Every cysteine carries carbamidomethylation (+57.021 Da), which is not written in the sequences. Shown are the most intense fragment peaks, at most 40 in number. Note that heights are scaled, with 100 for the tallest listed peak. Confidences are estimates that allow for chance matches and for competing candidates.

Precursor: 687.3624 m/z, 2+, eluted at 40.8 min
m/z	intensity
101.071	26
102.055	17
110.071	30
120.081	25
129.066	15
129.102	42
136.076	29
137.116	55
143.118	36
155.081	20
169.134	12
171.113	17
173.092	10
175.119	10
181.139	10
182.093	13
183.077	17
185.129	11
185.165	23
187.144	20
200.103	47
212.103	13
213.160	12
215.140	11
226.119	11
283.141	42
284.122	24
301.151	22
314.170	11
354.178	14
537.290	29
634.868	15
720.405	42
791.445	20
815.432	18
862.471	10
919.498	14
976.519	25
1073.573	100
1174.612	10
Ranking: {"QATPGGAAPTIFSR": "99%"}
Modifications: none; Formula: C60H96N18O19; Source protein: Adenosine 5'-monophosphoramidase HINT2 (HINT2, Q9BX68); Observed mass: 1372.710 Da; Order not shown by the fragments: Q1-A2, P9-S13
Fragment ions: 1073.573: y11, 200.103: b2, 283.141: b3-H2O, 720.405: y6, 537.290: y11^2, 101.071: a1, 976.519: y10, 120.081: imm(F), 284.122: b3-NH3, 301.151: b3, 155.081: int. PG, 187.144: int. TI-CO, 791.445: y7, 183.077: b2-NH3, 129.066: int. GA, 919.498: y9, 354.178: int. PGGAA, 182.093: b2-H2O, 212.103: int. PGG, 215.140: int. TI, 1174.612: y12, 862.471: y8, 173.092: int. AT, 175.119: y1

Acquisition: The sample under study is from Homo sapiens. Sample details: strain: MCF-7; material: cell lysate; method: SILAC, Q Exactive; silac pair: MCF-7 vs MCF-7 control. Peptide fragmentation: HCD.